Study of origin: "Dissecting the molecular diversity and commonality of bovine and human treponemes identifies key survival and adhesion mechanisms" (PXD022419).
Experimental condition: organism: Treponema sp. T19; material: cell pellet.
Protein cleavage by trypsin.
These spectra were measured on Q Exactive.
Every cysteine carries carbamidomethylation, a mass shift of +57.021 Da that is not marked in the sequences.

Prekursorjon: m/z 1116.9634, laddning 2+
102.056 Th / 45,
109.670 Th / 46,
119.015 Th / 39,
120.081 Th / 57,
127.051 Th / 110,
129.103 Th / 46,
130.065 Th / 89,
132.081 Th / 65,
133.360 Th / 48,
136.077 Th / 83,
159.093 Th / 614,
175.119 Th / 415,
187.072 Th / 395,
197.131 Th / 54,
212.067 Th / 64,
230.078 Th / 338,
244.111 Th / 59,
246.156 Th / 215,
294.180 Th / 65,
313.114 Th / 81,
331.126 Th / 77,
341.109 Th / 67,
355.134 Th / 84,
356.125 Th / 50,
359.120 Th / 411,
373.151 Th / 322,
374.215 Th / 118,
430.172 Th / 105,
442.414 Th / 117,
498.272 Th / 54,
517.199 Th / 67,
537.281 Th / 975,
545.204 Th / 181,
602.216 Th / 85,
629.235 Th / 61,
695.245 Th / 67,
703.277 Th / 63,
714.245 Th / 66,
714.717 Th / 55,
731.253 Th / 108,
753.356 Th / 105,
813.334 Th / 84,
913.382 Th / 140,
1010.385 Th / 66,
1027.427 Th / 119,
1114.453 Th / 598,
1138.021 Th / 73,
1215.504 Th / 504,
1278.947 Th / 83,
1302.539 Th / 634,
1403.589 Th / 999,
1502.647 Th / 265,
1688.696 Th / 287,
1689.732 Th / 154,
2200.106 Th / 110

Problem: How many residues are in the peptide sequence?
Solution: The peptide has 20 residues.

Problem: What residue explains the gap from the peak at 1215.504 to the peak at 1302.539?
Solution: Between the peaks lies a gap of 87.035, matching serine (S), for which the residue mass is 87.032.

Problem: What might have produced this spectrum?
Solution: N(+0.98)GGEWGEVTSTSNCTDYQAR (very high, 98%)

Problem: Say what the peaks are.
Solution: {"imm E": 102.056, "imm Y": 136.077, "imm W": 159.093, "y1": 175.119, "internal-GE": 187.072, "b3-H2O": 212.067, "b3": 230.078, "y2": 246.156, "a4": 331.126, "b4-H2O": 341.109, "b4": 359.120, "internal-GEW": 373.151, "y3": 374.215, "internal-GGEW": 430.172, "y4": 537.281, "b5": 545.204, "b6": 602.216, "b7-NH3": 714.245, "b7": 731.253, "y6": 753.356, "y7": 913.382, "y8-NH3": 1010.385, "y8": 1027.427, "y9": 1114.453, "y10": 1215.504, "y11": 1302.539, "y12": 1403.589, "y13": 1502.647, "y15": 1688.696}

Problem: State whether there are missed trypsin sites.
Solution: Zero missed sites.

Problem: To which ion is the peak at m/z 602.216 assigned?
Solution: You are looking at b6 at m/z 602.216, which corresponds to the first 6 residues (NGGEWG), charge 1+.

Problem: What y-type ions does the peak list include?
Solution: y1, y2, y3, y4, y6, y7, y8, y9, y10, y11, y12, y13 and y15.

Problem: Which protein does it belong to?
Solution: Serine--tRNA ligase (serS, A0AA87TG11, Treponema medium), residues 343 to 362 (other genes whose proteins hold it: 1).